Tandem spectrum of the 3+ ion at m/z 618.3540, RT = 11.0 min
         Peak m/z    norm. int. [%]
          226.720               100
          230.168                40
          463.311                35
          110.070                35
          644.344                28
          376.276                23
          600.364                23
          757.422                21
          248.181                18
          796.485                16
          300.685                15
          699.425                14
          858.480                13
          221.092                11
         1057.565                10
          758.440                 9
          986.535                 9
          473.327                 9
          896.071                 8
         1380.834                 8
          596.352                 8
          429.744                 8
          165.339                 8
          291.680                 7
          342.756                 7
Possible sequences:
  (tmt)-ESPTITQAPVHSK(tmt) (secure, 99%)
Modifications: a TMT 6/10/11-plex tag on the N-terminus and a TMT 6/10/11-plex tag on K13
Monoisotopic mass: 1852.0460 Da
Precursor error: -3.1 ppm
Explained intensity: 62%
Bond coverage: 9 of 12
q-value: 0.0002
Order not shown by the fragments: E1-T4
Fragment matches: 110.070 imm(H) | 230.168 intact tag | 291.680 y3-H2O(2+) | 300.685 y3(2+) | 376.276 y1 | 463.311 y2 | 596.352 y9-H2O(2+) | 600.364 y3 | 644.344 b4 | 699.425 y4 | 757.422 b5 | 796.485 y5 | 858.480 b6 | 986.535 b7 | 1057.565 b8

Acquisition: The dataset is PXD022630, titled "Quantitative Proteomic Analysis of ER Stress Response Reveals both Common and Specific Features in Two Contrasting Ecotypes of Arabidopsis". The sample originates from Arabidopsis thaliana. Recorded for this sample: material: whole seedlings. Digestion: trypsin. Note that the data were acquired on Q Exactive with HCD fragmentation.